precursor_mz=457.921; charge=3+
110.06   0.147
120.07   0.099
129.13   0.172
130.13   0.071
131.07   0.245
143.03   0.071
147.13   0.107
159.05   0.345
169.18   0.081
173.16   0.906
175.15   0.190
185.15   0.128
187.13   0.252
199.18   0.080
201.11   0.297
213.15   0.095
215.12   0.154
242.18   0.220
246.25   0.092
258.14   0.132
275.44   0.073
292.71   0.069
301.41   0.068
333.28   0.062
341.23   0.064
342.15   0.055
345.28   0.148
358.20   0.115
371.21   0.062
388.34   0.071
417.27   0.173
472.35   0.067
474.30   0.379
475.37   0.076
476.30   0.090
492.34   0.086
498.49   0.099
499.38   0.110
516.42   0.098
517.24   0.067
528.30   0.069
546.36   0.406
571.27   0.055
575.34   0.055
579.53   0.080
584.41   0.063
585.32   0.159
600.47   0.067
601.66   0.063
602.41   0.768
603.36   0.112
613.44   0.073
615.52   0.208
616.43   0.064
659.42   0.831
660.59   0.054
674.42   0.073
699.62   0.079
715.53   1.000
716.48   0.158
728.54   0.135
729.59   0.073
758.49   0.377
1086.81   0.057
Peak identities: y1 +K (147.13), y3 +LK (388.34), y4 +Q (516.42), y5 +V (615.52), y6 +L (728.54), y9 +DNE (1086.81), y10^2 +A (579.53), b2 +VD (215.12), b11^2 (613.44), y1-H2O (129.13), y4-NH3 (499.38), a2 (187.13), y5 M+1 (616.43), y6 M+1 (729.59)
Call: VDADNELVQLKK
Posterior probability: 0.90
Modified residues: none
Chemical formula: C59H102N16O21
Explained intensity: 15%
Backbone bonds with an ion: 7 of 11
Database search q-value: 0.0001
Protein: Myosin F (TGME49_278870, A0A125YRU2)
Residues: 57-68
Precursor neutral mass: 1370.741 Da

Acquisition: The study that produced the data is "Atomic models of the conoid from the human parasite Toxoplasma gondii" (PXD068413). Source organism: Toxoplasma gondii. For digestion, trypsin was used. Mass spectrometer: Orbitrap Eclipse. Expect fragment mass errors of up to 0.5 m/z.